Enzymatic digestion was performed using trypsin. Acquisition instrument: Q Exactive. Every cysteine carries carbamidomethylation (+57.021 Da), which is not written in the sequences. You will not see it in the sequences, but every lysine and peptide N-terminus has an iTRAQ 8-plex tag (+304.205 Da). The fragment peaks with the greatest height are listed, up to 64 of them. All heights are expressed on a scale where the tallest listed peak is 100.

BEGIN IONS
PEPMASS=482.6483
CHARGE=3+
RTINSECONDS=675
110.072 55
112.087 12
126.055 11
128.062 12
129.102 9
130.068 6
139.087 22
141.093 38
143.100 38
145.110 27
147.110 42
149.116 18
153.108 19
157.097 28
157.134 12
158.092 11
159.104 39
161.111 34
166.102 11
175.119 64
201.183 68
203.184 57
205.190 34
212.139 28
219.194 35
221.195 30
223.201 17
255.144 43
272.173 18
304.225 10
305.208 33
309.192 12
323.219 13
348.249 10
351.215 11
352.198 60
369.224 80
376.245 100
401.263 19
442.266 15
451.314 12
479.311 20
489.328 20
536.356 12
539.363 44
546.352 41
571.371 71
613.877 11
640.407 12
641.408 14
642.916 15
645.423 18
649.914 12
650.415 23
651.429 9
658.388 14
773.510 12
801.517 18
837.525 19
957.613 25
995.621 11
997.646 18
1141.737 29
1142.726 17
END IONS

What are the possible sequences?
AIGVKPPR, very strong, 99%

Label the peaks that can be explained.
175.119 y1, 272.173 y2, 369.224 y3, 801.517 y4, 401.263 y4(2+), 957.613 y6, 479.311 y6(2+), 376.245 b1, 489.328 b2, 546.352 b3, 645.423 b4, 539.363 b5(2+), 158.092 y1-17, 255.144 y2-17, 351.215 y3-18, 352.198 y3-17, 348.249 a1, 112.087 imm R-17